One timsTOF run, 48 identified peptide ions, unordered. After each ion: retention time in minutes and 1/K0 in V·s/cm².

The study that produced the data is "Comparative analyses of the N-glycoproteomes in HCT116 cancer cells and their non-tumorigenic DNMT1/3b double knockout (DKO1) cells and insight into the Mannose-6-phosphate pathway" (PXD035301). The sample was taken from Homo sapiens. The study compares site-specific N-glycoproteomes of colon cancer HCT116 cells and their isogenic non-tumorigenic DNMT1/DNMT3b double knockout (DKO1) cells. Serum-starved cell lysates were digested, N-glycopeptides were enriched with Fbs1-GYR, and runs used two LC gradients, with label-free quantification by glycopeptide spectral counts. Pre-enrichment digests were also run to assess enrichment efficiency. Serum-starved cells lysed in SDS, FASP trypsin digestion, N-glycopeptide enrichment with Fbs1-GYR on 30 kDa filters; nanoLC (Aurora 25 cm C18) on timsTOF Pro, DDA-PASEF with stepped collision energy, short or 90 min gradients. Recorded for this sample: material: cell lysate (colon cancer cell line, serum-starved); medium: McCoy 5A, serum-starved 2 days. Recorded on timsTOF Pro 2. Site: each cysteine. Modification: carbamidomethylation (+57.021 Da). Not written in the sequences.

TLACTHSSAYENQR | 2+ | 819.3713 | 8.7 min | 1.049
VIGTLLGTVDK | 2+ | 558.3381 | 30.2 min | 0.906
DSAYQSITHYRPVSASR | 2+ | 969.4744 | 21.4 min | 1.152
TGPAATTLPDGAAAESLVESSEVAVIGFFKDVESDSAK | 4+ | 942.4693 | 53.1 min | 1.158
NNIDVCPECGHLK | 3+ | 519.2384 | 16.6 min | 0.837
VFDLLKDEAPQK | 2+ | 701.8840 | 27.1 min | 1.033
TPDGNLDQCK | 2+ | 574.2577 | 9.2 min | 0.896
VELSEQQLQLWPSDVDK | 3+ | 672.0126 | 40.7 min | 0.896
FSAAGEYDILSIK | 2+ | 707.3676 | 38.0 min | 1.008
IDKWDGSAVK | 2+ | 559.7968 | 12.5 min | 0.914
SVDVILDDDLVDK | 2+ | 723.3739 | 37.4 min | 1.006
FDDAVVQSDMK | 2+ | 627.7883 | 22.4 min | 0.951
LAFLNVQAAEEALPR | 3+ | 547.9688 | 44.1 min | 0.853
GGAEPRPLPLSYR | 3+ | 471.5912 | 21.5 min | 0.774
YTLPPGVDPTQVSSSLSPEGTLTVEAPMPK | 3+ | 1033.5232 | 46.7 min | 1.205
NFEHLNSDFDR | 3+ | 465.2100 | 20.4 min | 0.774
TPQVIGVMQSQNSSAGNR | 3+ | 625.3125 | 23.0 min | 0.896
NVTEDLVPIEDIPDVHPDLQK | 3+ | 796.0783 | 42.1 min | 0.991
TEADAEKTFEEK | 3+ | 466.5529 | 11.6 min | 0.826
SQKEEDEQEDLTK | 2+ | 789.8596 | 7.6 min | 1.050
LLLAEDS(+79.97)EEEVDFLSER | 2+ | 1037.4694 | 47.2 min | 1.202
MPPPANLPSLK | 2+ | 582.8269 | 27.8 min | 0.917
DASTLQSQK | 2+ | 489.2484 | 3.3 min | 0.830
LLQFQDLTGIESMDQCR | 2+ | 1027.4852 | 44.0 min | 1.177
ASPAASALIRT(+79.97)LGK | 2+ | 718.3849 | 35.9 min | 1.056
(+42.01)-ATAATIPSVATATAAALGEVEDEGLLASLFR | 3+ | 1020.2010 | 53.9 min | 1.302
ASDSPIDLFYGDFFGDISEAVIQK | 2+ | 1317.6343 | 52.9 min | 1.369
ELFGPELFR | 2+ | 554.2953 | 40.1 min | 0.887
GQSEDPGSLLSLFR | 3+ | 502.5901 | 46.2 min | 0.830
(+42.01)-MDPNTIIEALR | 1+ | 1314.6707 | 50.8 min | 1.538
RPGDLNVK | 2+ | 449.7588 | 6.7 min | 0.816
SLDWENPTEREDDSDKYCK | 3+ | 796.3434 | 21.1 min | 0.944
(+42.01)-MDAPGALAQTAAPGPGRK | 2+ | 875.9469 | 27.9 min | 1.206
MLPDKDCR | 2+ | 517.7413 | 6.9 min | 0.889
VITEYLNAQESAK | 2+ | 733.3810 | 24.1 min | 1.037
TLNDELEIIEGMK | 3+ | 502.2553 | 42.4 min | 0.789
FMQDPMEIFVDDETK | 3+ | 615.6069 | 46.3 min | 0.893
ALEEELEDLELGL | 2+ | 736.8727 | 51.1 min | 1.030
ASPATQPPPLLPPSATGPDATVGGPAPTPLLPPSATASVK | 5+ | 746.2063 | 45.5 min | 1.055
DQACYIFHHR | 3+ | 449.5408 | 13.7 min | 0.734
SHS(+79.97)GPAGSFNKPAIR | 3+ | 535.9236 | 14.6 min | 0.812
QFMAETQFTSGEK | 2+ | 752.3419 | 24.6 min | 1.033
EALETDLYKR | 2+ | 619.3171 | 18.1 min | 0.962
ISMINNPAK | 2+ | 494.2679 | 16.8 min | 0.833
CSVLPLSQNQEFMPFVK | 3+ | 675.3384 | 45.8 min | 0.900
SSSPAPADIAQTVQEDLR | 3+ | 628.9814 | 38.0 min | 0.864
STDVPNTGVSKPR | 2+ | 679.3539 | 10.1 min | 0.972
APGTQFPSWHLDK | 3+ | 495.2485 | 27.6 min | 0.761